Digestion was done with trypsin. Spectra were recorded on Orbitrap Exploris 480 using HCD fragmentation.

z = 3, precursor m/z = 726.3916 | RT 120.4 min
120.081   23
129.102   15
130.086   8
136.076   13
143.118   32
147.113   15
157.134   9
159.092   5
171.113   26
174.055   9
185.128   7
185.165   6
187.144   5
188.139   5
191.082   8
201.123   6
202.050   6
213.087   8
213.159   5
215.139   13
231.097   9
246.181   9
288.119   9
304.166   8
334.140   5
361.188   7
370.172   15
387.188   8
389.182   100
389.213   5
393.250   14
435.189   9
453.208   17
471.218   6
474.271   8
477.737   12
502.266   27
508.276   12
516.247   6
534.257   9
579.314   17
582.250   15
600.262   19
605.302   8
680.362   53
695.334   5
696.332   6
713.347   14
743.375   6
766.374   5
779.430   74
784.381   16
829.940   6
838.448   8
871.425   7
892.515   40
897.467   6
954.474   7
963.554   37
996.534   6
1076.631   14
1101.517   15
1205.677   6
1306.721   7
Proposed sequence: AVW(diox)LPGSQTELAIVTADFVK
Confidence in the match: 90%
Alternative assignments: none in contention
Elemental formula: C100H157N23O31
Theoretical neutral mass: 2176.1416 Da
Share of listed intensity explained: 79%
Observed mass: 2176.153 Da
Order not shown by the fragments: A1-V2, P5-S7
Identified fragments:
120.081	immonium F
129.102	y1-H2O
130.086	y1-NH3
143.118	a2
147.113	y1
157.134	int. LA-CO
159.092	immonium W
171.113	b2
185.128	int. LA
185.165	int. IV-CO
201.123	int. VT
213.087	int. TE-H2O
213.159	int. IV
231.097	int. TE
246.181	y2
288.119	int. TAD
334.140	int. ADF
361.188	a3
370.172	int. PGSQ
387.188	int. VTAD
389.182	b3
393.250	y3
435.189	int. TADF
471.218	int. PGSQT
474.271	a4
502.266	b4
508.276	y4
579.314	y5
600.262	int. PGSQTE
680.362	y6
743.375	b7
779.430	y7
829.940	y16-NH3^2+
838.448	y16^2+
871.425	b8
892.515	y8
954.474	b9-H2O
963.554	y9
1076.631	y10
1101.517	b10
1205.677	y11
1306.721	y12